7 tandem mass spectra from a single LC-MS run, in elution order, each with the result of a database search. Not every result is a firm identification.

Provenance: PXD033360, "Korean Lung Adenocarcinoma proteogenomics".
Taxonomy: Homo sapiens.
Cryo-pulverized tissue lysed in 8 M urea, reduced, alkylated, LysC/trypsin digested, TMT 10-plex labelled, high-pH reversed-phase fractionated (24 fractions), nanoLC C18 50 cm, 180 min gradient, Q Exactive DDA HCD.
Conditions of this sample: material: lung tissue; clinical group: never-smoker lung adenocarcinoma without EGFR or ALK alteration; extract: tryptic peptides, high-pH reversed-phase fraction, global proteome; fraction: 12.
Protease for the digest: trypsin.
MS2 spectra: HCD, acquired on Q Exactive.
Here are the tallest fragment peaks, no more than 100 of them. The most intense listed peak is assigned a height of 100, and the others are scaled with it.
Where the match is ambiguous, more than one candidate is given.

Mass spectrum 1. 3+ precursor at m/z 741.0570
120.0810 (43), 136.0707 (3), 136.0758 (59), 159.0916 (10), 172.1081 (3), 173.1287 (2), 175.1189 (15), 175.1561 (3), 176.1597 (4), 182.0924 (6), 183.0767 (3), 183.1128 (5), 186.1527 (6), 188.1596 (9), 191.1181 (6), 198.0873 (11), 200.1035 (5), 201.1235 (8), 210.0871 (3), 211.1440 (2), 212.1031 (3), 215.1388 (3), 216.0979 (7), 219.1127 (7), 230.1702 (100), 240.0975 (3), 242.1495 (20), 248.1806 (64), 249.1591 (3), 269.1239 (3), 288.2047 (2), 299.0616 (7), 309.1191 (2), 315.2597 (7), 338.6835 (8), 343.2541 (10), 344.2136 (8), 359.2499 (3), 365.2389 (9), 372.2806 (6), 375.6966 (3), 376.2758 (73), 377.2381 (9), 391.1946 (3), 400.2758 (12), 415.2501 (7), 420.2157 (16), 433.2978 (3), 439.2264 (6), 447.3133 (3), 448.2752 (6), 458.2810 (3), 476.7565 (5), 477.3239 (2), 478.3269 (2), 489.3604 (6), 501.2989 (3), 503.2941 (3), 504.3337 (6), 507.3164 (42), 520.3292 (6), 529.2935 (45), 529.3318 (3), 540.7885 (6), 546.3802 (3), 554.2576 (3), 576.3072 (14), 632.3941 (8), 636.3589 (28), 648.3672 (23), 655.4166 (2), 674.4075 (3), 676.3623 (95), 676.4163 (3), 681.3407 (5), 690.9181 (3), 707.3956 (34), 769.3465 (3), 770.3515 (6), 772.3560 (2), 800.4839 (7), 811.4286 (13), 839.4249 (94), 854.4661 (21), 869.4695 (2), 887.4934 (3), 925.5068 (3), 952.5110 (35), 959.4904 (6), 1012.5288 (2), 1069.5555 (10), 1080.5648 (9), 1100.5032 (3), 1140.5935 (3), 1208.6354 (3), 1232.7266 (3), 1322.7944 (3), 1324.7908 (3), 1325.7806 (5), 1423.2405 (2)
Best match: [TMT6plex]-NANFYLQAGSAFAEMK[TMT6plex] picked at isotope +1
Assignment confidence: near certain
Molecular formula: C95[13C]8H156N22[15N]2O28S
Explained intensity: 67%
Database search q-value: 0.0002
Measured neutral mass: 2220.149 Da (M+1 peak)
Peak assignments:
mz,ion
230.1702,cleaved tag
676.3623,b4
839.4249,b5
376.2758,y1
136.0758,imm Y
529.2935,b3
120.0810,imm F
507.3164,y2
952.5110,b6
707.3956,y4
636.3589,y3
648.3672,a4
854.4661,y5
242.1495,int(LQ)
811.4286,a5
198.0873,int(AGS-18)
1069.5555,y8
1080.5648,b7
344.2136,b1
415.2501,b2
216.0979,int(AGS)
219.1127,int(AF)
191.1181,int(AF-28)
200.1035,int(QA)
1140.5935,y9
501.2989,a3
172.1081,int(QA-28)
925.5068,y6
1208.6354,b9
359.2499,y1-17
1012.5288,y7

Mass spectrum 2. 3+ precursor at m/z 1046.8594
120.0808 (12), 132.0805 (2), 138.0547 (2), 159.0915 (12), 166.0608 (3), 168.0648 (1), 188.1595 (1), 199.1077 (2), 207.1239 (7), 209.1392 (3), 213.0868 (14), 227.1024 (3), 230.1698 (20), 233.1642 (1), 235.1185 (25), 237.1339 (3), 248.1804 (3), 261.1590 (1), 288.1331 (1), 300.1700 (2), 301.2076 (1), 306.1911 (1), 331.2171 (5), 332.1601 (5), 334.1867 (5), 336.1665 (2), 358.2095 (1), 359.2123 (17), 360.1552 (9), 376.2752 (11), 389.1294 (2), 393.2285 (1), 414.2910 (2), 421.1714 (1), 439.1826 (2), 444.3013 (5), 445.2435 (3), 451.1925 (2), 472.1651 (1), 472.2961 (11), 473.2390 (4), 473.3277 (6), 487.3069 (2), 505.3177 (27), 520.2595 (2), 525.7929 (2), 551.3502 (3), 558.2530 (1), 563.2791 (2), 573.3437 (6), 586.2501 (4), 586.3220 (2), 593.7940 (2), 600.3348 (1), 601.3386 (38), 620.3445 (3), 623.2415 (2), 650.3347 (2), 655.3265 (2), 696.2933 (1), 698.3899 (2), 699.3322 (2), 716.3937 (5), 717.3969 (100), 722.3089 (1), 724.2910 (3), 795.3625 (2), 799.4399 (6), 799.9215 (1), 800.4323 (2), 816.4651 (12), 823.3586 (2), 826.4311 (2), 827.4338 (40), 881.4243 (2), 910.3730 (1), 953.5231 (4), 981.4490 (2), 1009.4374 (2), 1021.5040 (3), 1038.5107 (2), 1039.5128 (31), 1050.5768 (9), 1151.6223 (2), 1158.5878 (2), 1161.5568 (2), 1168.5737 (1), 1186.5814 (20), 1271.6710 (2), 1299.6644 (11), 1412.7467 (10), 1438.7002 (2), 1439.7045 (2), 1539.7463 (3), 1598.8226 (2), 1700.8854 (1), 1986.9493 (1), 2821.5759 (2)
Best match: [TMT6plex]-EIEPEPDFILWTGDDTPHVPDEK[TMT6plex] picked at isotope +1
Assignment confidence: near certain
Molecular formula: C137[13C]8H215N29[15N]2O46
Explained intensity: 87%
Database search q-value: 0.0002
Measured neutral mass: 3137.556 Da (M+1 peak)
Peak assignments:
mz,ion
717.3969,y4
827.4338,b5
601.3386,b3
1039.5128,b7
505.3177,y2
235.1185,int(PH)
230.1698,cleaved tag
1186.5814,b8
359.2123,b1
213.0868,int(PD)
120.0808,imm F
816.4651,y5
159.0915,imm W
376.2752,y1
1299.6644,b9
472.2961,b2
1412.7467,b10
360.1552,int(PDF)
1050.5768,y7
207.1239,int(PH-28)
799.4399,y5-17
573.3437,a3
334.1867,int(PHV)
444.3013,a2
331.2171,a1
473.2390,int(PDFI)
953.5231,y6
586.2501,int(PEPDF)
209.1392,int(HV-28)
237.1339,int(HV)
620.3445,y3
227.1024,int(EP)
1539.7463,y12
1021.5040,b7-18
439.1826,int(PEPD)
1158.5878,a8
389.1294,int(TGDD)
1439.7045,y11+i
1438.7002,y11
1151.6223,y8
525.7929,y7(2+)
1271.6710,a9
199.1077,int(TP)
1598.8226,b11
698.3899,b4
487.3069,y2-18
1161.5568,b18(2+)
336.1665,int(TPH)
451.1925,int(DTPH)
586.3220,int(PDFIL)
699.3322,int(PEPDFI)
300.1700,int(LW)
233.1642,int(FI-28)
261.1590,int(FI)
288.1331,int(WT)
1168.5737,b8-18
1986.9493,b15

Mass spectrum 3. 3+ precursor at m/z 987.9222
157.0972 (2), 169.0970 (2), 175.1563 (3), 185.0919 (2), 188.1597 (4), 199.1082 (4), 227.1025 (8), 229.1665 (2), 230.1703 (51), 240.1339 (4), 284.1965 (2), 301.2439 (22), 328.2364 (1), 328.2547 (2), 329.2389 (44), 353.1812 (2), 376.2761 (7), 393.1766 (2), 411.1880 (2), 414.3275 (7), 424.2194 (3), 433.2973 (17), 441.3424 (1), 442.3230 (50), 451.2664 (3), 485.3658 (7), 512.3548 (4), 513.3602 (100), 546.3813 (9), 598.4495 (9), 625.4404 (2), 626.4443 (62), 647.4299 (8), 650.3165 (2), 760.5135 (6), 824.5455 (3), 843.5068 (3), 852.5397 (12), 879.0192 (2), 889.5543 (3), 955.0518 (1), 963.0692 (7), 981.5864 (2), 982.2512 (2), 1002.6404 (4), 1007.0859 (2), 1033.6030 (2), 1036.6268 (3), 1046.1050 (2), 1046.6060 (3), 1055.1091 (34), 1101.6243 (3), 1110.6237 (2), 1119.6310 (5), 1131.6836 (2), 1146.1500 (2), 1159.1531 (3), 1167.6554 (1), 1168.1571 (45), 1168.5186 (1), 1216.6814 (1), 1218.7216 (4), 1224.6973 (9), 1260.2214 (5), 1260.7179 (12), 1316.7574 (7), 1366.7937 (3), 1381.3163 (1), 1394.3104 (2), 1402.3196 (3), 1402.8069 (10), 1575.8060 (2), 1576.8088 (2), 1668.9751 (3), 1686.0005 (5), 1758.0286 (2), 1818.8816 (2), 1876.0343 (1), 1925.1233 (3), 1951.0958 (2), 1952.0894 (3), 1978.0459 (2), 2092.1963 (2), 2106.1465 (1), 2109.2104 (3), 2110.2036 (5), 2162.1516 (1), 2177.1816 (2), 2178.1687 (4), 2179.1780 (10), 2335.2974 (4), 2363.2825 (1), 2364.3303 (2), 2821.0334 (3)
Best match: [TMT6plex]-VLALPEPSPAAPTLRSELELTLGK[TMT6plex] picked at isotope +1
Assignment confidence: near certain
Molecular formula: C129[13C]8H232N30[15N]2O39
Explained intensity: 86%
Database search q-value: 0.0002
Measured neutral mass: 2960.745 Da (M+1 peak)
Peak assignments:
mz,ion
513.3602,b3
626.4443,b4
230.1703,cleaved tag
442.3230,b2
1168.1571,y20(2+)
329.2389,b1
1055.1091,y18(2+)
301.2439,a1
433.2973,y2
852.5397,b6
1260.7179,y22(2+)+i
546.3813,y3
598.4495,a4
1224.6973,y21(2+)
647.4299,y4
227.1025,int(PE)
1316.7574,y23(2+)
485.3658,a3
414.3275,a2
376.2761,y1
963.0692,y16(2+)
760.5135,y5
1260.2214,y22(2+)
1686.0005,y13
2110.2036,y18+i
1119.6310,y19(2+)
2335.2974,y20
199.1082,int(PT)
1002.6404,y7
1218.7216,y9
240.1339,int(PAA)
424.2194,int(PSPAA)
889.5543,y6
843.5068,y13(2+)
1925.1233,y16
1668.9751,y13-17
1159.1531,y20-18(2+)
2109.2104,y18
1046.6060,y18-17(2+)
824.5455,a6
1036.6268,b8
185.0919,int(PS)
411.1880,int(PEPS)
169.0970,int(PA)
353.1812,int(PSPA)
879.0192,y14(2+)
1046.1050,y18-18(2+)
1110.6237,y19-18(2+)
1131.6836,y8
157.0972,int(PS-28)
981.5864,parent-18(3+)
2092.1963,y18-17

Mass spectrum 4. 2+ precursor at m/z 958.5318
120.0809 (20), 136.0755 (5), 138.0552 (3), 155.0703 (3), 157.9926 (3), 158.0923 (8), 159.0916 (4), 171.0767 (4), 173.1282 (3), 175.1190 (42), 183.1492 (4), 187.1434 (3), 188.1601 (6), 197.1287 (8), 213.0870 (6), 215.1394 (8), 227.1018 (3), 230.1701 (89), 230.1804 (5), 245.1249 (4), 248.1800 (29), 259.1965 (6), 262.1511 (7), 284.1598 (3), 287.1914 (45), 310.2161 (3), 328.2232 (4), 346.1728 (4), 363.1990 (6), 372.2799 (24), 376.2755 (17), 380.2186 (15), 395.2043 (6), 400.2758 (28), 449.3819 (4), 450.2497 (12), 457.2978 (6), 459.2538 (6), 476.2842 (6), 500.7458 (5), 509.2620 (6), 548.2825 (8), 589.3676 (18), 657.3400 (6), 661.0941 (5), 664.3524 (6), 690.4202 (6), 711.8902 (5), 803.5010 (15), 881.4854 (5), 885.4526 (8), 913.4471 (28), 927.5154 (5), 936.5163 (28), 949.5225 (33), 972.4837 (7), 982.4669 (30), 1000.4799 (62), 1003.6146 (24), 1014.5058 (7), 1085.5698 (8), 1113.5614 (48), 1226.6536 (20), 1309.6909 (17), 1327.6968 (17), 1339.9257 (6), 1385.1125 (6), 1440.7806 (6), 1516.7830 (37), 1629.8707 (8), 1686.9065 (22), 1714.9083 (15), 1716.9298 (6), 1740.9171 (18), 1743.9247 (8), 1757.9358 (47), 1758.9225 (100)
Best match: [TMT6plex]-GLGTD[Dehydrated]EESILTLLTSR
Assignment confidence: long shot
Alternative assignments: [TMT6plex]-GLGTDE[Dehydrated]ESILTLLTSR (long shot); [TMT6plex]-GLGTDEE[Dehydrated]SILTLLTSR (long shot); [TMT6plex]-GLGT[Dehydrated]DEESILTLLTSR (long shot)
Measured neutral mass: 1915.049 Da
Peak assignments for the first candidate:
mz,ion
230.1701,cleaved tag
1000.4799,b8
1113.5614,b9
287.1914,b1
175.1190,y1
1516.7830,y14
949.5225,parent-18(2+)
982.4669,b8-18
400.2758,b2
913.4471,b7
372.2799,a2
1003.6146,y9
1226.6536,b10
589.3676,y5
1309.6909,b11-18
1327.6968,b11
803.5010,y7
1085.5698,a9
197.1287,int(LT-18)
215.1394,int(LT)
1629.8707,y15
158.0923,y1-17
885.4526,a7
262.1511,y2
972.4837,a8
457.2978,b3
459.2538,y4-17
259.1965,a1
476.2842,y4
363.1990,y3
690.4202,y6
1440.7806,b12
245.1249,y2-17
346.1728,y3-17
328.2232,int(ILT)
187.1434,int(LT-28)

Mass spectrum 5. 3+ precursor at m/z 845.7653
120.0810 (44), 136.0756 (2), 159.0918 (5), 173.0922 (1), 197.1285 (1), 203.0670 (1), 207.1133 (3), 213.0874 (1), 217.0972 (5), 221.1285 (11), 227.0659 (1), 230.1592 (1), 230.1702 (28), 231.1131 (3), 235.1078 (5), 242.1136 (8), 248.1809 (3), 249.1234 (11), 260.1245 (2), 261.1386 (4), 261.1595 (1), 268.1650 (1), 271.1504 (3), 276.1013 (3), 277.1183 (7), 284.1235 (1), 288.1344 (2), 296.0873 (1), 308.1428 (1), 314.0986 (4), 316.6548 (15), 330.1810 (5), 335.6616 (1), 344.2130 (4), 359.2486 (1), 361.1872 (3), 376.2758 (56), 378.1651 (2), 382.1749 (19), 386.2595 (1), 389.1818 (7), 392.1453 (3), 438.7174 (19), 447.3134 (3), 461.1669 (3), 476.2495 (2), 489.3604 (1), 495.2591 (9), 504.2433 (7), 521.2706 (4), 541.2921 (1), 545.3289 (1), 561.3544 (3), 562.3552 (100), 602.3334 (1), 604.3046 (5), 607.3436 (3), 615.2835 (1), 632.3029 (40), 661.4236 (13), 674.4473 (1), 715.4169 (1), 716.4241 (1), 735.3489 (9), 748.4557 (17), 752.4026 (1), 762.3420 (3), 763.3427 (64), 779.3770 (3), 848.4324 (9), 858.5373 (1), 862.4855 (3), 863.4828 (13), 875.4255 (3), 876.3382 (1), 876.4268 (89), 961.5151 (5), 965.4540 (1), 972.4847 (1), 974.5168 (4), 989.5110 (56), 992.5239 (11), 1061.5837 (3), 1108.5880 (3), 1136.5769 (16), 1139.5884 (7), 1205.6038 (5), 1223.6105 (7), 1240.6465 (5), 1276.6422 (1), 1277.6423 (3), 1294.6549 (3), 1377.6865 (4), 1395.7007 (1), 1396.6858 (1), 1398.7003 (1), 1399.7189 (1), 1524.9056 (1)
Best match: [TMT6plex]-NC[Carbamidomethyl]QMLLFSATFEDSVWK[TMT6plex] picked at isotope +1
Assignment confidence: near certain
Molecular formula: C109[13C]8H178N24[15N]2O32S2
Explained intensity: 82%
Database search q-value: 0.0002
Measured neutral mass: 2534.274 Da (M+1 peak)
Peak assignments:
mz,ion
562.3552,y2
876.4268,b5
763.3427,b4
989.5110,b6
376.2758,y1
120.0810,imm F
632.3029,b3
230.1702,cleaved tag
748.4557,y4
1136.5769,b7
661.4236,y3
863.4828,y5
221.1285,int(TF-28)
249.1234,int(TF)
992.5239,y6
848.4324,a5
735.3489,a4
242.1136,int(SAT-18)
1139.5884,y7
277.1183,int(FE)
504.2433,b2
1223.6105,b8
159.0918,imm W
604.3046,a3
217.0972,int(FS-18)
961.5151,a6
1240.6465,y8
1205.6038,b8-18
235.1078,int(FS)
344.2130,b1
1377.6865,b10-18
974.5168,y6-18
207.1133,int(FS-28)
1277.6423,b9-18+i
1294.6549,b9
231.1131,int(TF-18)
392.1453,int(FED)
1108.5880,a7
476.2495,a2
260.1245,int(SAT)
378.1651,int(TFE)
972.4847,b6-17
173.0922,int(AT)
545.3289,y2-17
359.2486,y1-17
1395.7007,b10
1276.6422,b9-18
203.0670,int(DS)
1398.7003,y10
261.1595,int(LF)

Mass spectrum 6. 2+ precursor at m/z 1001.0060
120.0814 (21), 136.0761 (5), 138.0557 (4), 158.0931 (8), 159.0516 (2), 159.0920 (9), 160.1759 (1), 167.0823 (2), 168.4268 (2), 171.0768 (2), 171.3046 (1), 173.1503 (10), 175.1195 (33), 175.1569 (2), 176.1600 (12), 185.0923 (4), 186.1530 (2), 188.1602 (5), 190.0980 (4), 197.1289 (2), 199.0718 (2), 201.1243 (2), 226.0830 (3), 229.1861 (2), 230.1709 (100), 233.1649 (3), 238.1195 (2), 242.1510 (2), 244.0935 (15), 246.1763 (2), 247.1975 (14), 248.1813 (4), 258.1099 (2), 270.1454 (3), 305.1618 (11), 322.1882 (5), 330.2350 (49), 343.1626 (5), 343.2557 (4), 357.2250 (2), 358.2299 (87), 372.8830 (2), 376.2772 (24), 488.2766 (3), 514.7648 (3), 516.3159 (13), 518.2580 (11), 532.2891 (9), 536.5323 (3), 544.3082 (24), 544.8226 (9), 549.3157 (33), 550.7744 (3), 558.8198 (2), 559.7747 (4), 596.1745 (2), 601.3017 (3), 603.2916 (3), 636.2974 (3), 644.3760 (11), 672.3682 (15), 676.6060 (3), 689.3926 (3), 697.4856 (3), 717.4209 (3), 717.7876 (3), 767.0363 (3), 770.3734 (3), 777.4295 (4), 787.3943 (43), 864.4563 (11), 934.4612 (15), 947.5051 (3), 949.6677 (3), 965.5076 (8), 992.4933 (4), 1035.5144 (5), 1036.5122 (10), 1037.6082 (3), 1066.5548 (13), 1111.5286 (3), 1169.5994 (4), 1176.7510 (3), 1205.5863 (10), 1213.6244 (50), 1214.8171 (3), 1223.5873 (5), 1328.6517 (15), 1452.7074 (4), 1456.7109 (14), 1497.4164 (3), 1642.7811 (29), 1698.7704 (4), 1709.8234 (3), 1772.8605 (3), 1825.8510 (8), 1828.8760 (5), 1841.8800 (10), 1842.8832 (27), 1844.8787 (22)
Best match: [TMT6plex]-QWQDFTTSVENLFR picked at isotope +1
Assignment confidence: near certain
Molecular formula: C88[13C]4H135N22[15N]O27
Explained intensity: 69%
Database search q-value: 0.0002
Measured neutral mass: 1999.997 Da (M+1 peak)
Peak assignments:
mz,ion
230.1709,cleaved tag
358.2299,b1
1213.6244,y10
330.2350,a1
787.3943,b4
549.3157,y4
175.1195,y1
1642.7811,y13
544.3082,b2
120.0814,imm F
672.3682,b3
934.4612,b5
1328.6517,y11
244.0935,int(QD)
1456.7109,y12
1066.5548,y9
516.3159,a2
644.3760,a3
864.4563,y7
305.1618,y2-17
1205.5863,b8-18
1036.5122,b6+i
159.0920,imm W
532.2891,y4-17
158.0931,y1-17
965.5076,y8
1223.5873,b8
343.1626,int(VEN)
1035.5144,b6
322.1882,y2
777.4295,y6
770.3734,b4-17
947.5051,y8-18

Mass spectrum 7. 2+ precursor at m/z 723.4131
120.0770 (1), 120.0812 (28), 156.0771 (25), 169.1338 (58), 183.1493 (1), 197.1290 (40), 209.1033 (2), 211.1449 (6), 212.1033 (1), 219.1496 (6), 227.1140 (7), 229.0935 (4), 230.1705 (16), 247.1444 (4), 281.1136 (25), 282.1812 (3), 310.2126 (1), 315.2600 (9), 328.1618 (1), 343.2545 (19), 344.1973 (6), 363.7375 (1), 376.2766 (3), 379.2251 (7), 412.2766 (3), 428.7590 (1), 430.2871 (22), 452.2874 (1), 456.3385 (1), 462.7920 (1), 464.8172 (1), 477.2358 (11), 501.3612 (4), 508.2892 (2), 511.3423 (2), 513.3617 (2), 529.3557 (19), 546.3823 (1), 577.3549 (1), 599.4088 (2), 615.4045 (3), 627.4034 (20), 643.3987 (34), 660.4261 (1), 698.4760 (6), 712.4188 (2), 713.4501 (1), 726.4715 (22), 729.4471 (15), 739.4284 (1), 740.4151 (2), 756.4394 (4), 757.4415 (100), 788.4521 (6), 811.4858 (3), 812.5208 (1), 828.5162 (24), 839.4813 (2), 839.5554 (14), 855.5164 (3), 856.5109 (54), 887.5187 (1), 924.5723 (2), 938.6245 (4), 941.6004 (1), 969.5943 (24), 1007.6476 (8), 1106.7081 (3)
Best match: [TMT6plex]-ISVNNVLPVFD
Assignment confidence: near certain
Molecular formula: C64[13C]4H109N14[15N]O19
Explained intensity: 77%
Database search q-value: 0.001
Measured neutral mass: 1444.812 Da
Peak assignments:
mz,ion
757.4415,b5
169.1338,int(PV-28)
856.5109,b6
197.1290,int(PV)
643.3987,b4
120.0812,imm F
281.1136,y2
828.5162,a6
969.5943,b7
430.2871,b2
529.3557,b3
343.2545,b1
230.1705,cleaved tag
729.4471,a5
477.2358,y4
315.2600,a1
219.1496,int(VF-28)
344.1973,int(PVF)
211.1449,int(LP)
247.1444,int(VF)
501.3612,a3
229.0935,int(NN)
412.2766,b2-18
615.4045,a4
511.3423,b3-18
839.4813,b6-17
740.4151,b5-17
310.2126,int(VLP)
183.1493,int(LP-28)
941.6004,a7
739.4284,b5-18
328.1618,int(VNN)